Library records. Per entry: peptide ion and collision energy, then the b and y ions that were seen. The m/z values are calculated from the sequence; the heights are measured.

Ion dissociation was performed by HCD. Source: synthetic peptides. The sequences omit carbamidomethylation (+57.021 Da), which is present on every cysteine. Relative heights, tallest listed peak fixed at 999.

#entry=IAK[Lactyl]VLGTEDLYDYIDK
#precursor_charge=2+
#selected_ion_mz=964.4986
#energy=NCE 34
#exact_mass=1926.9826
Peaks
[385.245,999] <b3>
[1331.600,344] <y11>
[1444.684,259] <y12>
[538.287,211] <y4>
[484.313,173] <b4>
[653.314,140] <y5>
[262.140,134] <y2>
[929.461,123] <y7>
[1543.753,115] <y13>
[816.377,94] <y6>
[375.224,80] <y3>
[1044.488,72] <y8>
[185.128,72] <b2>
[1274.579,71] <y10>
[147.113,70] <y1>
[1173.531,61] <y9>
//

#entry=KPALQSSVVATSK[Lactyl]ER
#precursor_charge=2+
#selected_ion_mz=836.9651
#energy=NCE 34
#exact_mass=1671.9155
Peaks
[1135.595,999] <y10>
[1263.654,821] <y11>
[862.463,497] <y7>
[1376.738,497] <y12>
[1447.775,452] <y13>
[1048.563,414] <y9>
[763.394,348] <y6>
[1544.828,345] <y14>
[410.276,244] <b4>
[961.531,226] <y8>
[175.119,225] <y1>
[772.918,199] <y14(2+)>
[226.155,185] <b2>
[692.357,165] <y5>
[297.192,157] <b3>
[538.335,92] <b5>
[811.467,89] <b8>
[591.310,84] <y4>
[910.536,74] <b9>
[625.367,54] <b6>
[981.573,50] <b10>
[712.399,43] <b7>
[504.278,42] <y3>
[304.162,18] <y2>
//

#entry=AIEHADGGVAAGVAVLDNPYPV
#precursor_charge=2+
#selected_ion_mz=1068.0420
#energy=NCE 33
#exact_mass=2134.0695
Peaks
[215.139,999] <y2>
[1219.607,266] <b14>
[1049.501,226] <b12>
[1148.569,215] <b13>
[850.405,207] <b9>
[610.307,199] <b14(2+)>
[992.480,198] <b11>
[921.442,198] <b10>
[1318.675,165] <b15>
[525.254,135] <b12(2+)>
[574.788,115] <b13(2+)>
[1660.829,110] <b18>
[637.294,97] <b6>
[751.337,97] <b8>
[522.267,82] <b5>
[451.230,66] <b4>
[1546.786,57] <b17>
[694.315,48] <b7>
[475.255,43] <y4>
[589.298,42] <y5>
//